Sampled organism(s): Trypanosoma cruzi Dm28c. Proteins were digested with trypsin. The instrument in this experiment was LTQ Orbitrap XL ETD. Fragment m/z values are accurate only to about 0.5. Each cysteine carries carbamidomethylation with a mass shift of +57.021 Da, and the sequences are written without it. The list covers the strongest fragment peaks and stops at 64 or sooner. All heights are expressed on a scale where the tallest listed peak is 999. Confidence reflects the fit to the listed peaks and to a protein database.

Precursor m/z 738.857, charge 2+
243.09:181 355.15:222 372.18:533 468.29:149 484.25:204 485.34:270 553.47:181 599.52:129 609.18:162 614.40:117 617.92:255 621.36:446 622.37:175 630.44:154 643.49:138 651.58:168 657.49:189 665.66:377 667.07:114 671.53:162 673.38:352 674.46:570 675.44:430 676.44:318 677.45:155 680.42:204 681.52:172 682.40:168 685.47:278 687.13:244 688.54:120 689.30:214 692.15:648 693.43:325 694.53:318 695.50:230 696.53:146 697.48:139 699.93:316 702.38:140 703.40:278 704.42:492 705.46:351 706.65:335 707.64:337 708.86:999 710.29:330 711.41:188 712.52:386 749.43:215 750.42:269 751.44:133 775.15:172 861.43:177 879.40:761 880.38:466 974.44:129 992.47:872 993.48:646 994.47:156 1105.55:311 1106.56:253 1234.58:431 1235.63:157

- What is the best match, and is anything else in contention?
  NQEIIEEHEHAK, secure, 99%

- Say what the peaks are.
  992.47 [y8+] | 879.40 [y7+] | 372.18 [b3+] | 880.38 [y7+ iso1] | 621.36 [y5+] | 1234.58 [y10+] | 710.29 [b6-NH3+] | 1105.55 [y9+] | 485.34 [b4+] | 750.42 [y6+] | 617.92 [y10++] | 1106.56 [y9+ iso1] | 355.15 [b3-NH3+ or y3+] | 484.25 [y4+] | 711.41 [b6-NH3+ iso1] | 243.09 [b2+] | 553.47 [y9++] | 861.43 [y7-H2O+] | 622.37 [y5+ iso1] | 1235.63 [y10+ iso1] | 630.44 [b10++] | 468.29 [b4-NH3+] | 751.44 [y6+ iso1] | 974.44 [y8-H2O+]

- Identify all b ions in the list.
  b2, b3, b4 and b10.